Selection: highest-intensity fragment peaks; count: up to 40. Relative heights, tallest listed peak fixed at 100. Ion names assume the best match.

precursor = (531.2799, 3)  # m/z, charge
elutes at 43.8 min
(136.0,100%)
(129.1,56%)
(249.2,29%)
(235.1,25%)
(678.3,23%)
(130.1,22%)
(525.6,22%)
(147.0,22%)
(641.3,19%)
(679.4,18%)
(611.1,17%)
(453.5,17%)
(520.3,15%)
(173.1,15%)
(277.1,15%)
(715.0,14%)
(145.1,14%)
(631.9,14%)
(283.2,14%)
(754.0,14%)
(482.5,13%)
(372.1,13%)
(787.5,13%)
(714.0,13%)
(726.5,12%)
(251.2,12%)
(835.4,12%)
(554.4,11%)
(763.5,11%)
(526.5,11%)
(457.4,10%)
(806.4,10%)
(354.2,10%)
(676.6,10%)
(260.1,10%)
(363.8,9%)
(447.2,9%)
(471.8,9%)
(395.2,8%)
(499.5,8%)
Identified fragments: 129.1: y1-H2O, 147.0: y1, 235.1: b2, 260.1: y2, 354.2: b3-H2O, 372.1: b3, 453.5: y12³⁺, 554.4: y10²⁺, 611.1: y11²⁺, 678.3: y6, 806.4: y7
Candidates, best first:
  FSHLGPFKDATMLK 0.99
Formula: C74H114N18O19S; Share of listed intensity explained: 30%; Backbone bonds with an ion: 7 of 13; Protein: Cadherin 18 (Cdh18, E9Q9Q6); Location: 358-371; Taxon: Mus musculus; Residues whose order the peaks leave open: F1-S2, G5-F7, D9-M12

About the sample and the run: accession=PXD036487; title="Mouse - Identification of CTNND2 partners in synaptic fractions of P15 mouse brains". This one is from Mus musculus. Sample conditions: strain: Swiss; material: brain synaptic membrane fraction; time: postnatal day 15. Proteins were proteolysed with trypsin. Spectra from Orbitrap Fusion, fragmentation method HCD. Fragment m/z values are accurate only to about 0.5.